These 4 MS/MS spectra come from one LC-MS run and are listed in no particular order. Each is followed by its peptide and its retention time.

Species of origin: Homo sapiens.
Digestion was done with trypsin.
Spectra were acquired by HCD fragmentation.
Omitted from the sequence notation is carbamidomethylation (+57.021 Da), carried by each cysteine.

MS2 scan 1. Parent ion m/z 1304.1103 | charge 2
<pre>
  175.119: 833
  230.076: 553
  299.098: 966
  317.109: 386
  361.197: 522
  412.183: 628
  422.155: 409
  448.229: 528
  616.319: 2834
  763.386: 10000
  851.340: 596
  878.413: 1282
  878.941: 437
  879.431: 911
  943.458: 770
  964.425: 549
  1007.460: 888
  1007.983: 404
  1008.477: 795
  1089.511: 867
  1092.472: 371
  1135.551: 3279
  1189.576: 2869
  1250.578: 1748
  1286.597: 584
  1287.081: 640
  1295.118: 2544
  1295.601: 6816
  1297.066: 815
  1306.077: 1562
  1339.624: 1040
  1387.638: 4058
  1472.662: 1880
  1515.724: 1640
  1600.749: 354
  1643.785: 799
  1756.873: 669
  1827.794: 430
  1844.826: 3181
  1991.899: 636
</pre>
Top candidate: NDSIYEELQKHDKEDFPASWR (near certain, 99%)
Marked peaks:
175.119  y1+
230.076  b2+
299.098  b3-H2O+
317.109  b3+
361.197  y2+
412.183  b4-H2O+
422.155  YEE internal
448.229  y3+
616.319  y5+
763.386  y6+
851.340  b7+
878.413  y7+
878.941  y14++
943.458  y15++
964.425  b8+
1007.460  y8+
1007.983  y16++
1008.477  y16++ 13C
1089.511  y17++
1092.472  b9+
1135.551  y9+
1189.576  y19++
1250.578  y10+
1295.601  p-NH3++
1339.624  b11-H2O+
1387.638  y11+
1472.662  b12+
1515.724  y12+
1600.749  b13+
1643.785  y13+
1756.873  y14+
1827.794  b15-NH3+
1844.826  b15+
1991.899  b16+
RT: 46.0 min

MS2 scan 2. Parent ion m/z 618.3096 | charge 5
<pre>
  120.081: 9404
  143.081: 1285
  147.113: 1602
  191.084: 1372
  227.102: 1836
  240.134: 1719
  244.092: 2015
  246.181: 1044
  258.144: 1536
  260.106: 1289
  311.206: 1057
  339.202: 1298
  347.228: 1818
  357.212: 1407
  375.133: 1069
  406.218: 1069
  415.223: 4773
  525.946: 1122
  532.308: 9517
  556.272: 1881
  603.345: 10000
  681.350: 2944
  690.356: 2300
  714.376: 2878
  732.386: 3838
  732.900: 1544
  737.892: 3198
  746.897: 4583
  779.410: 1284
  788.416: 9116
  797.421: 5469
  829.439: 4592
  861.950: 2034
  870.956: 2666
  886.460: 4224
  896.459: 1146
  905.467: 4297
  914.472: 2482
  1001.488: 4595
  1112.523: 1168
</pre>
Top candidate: VGTVVEKHFHGTSLTFSMQDGPEAGQTVK (near certain, 99%)
Marked peaks:
120.081  immonium F
147.113  y1+
227.102  PE internal
240.134  b3-H2O+
244.092  QD internal
246.181  y2+
258.144  b3+
260.106  MQ internal
339.202  b4-H2O+
347.228  y3+
357.212  b4+
375.133  MQD internal
406.218  y8-H2O++
415.223  y8++
532.308  y5+
556.272  y11-H2O++
603.345  y6+
681.350  b13-H2O++
690.356  b13++
714.376  y7-H2O+
732.386  y7+
737.892  b14-H2O++
746.897  b14++
788.416  b15-H2O++
797.421  b15++
829.439  y8+
861.950  b16-H2O++
870.956  b16++
886.460  y9+
905.467  b17-H2O++
914.472  b17++
1001.488  y10+
1112.523  y11-NH3+
RT: 41.1 min

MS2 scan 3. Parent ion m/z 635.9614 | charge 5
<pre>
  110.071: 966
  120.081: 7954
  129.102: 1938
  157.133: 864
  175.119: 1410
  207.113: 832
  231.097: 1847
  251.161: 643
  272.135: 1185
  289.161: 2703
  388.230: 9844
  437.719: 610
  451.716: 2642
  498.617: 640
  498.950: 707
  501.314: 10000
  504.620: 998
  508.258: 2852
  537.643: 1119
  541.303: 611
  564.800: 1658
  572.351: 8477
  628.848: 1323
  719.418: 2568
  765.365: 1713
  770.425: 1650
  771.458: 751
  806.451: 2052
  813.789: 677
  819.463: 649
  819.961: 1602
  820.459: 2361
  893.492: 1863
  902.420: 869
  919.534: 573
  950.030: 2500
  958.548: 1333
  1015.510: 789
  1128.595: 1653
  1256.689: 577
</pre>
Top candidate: [Acetyl]-SFRFGQHLIKPSVVFLKTELSFALVNR (near certain, 99%)
Marked peaks:
110.071  immonium H
120.081  immonium F
175.119  y1+
231.097  TE internal
251.161  y4++
272.135  y2-NH3+
289.161  y2+
388.230  y3+
451.716  b7++
501.314  y4+
508.258  b8++
564.800  b9++
572.351  y5+
628.848  b10++
719.418  y6+
765.365  b6+
770.425  b13++
806.451  y7+
819.961  b14++
820.459  b14++ 13C
893.492  b15++
902.420  b7+
919.534  y8+
950.030  b16++
1015.510  b8+
1128.595  b9+
1256.689  b10+
RT: 59.4 min

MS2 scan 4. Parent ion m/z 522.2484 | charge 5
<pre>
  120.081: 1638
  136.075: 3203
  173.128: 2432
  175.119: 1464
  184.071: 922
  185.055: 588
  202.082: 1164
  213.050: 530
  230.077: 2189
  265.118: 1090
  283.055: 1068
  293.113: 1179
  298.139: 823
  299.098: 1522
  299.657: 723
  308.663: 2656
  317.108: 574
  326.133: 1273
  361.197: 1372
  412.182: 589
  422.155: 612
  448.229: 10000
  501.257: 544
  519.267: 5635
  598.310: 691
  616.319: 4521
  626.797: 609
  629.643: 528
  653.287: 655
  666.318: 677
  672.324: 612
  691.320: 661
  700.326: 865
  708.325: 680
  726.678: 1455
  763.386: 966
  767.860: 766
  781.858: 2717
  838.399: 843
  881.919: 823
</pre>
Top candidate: NDSIYEELQKHDKEDFPASWR (near certain, 99%)
Marked peaks:
120.081  immonium F
136.075  immonium Y
175.119  y1+
202.082  a2+
213.050  b2-NH3+
230.077  b2+
265.118  YE-CO internal
293.113  YE internal
299.098  b3-H2O+
299.657  y5-H2O++
308.663  y5++
317.108  b3+
361.197  y2+
412.182  b4-H2O+
422.155  YEE internal
448.229  y3+
501.257  y4-H2O+
519.267  y4+
598.310  y5-H2O+
616.319  y5+
672.324  y16+++
726.678  y17+++
763.386  y6+
RT: 45.9 min